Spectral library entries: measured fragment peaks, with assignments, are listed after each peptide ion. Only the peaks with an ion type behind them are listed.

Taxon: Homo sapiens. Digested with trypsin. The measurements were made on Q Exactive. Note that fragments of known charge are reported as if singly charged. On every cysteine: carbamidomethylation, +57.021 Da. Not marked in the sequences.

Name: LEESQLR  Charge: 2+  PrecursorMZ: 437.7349
101.071/0.05 immonium Q, 102.055/0.11 immonium E, 112.087/0.02 immonium R-NH3, 158.092/0.03 y1-NH3+, 175.119/0.21 y1+,
198.088/0.03 internal SQ-H2O, 215.138/0.53 a2+, 216.097/0.06 internal SQ, 243.133/0.19 b2+, 271.175/0.05 y2-NH3+,
288.203/0.07 y2+, 327.129/0.05 internal ESQ-H2O, 345.141/0.03 internal ESQ, 399.233/0.03 y3-NH3+, 416.259/0.04 y3+,
486.265/0.03 y4-NH3+, 503.292/0.38 y4+, 614.323/0.15 y5-H2O+, 632.334/1.00 y5+, 743.365/0.14 y6-H2O+,
761.377/0.67 y6+
How sure: 0.99

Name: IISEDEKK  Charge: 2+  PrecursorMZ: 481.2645
102.055/0.01 immonium E, 129.102/0.41 y1-H2O+, 130.086/0.04 y1-NH3+, 147.113/0.08 y1+, 189.087/0.01 internal SE-CO,
199.071/0.02 internal SE-H2O, 199.180/0.68 a2+, 217.081/0.05 internal SE, 227.175/0.11 b2+, 240.134/0.09 internal EK-H2O,
245.075/0.06 internal ED, 257.197/0.03 y2-H2O+, 258.144/0.04 internal EK, 275.207/0.17 y2+, 316.149/0.08 y5-NH3++,
332.108/0.09 internal SED, 368.178/0.01 y6++, 386.240/0.05 y3-H2O+, 404.250/0.07 y3+, 424.719/0.01 y7++,
425.223/0.01 y7++ 13C, 461.149/0.10 internal SEDE, 519.277/0.08 y4+, 648.317/0.05 y5+, 717.333/0.04 y6-H2O+,
735.350/1.00 y6+, 848.433/0.25 y7+
How sure: 0.99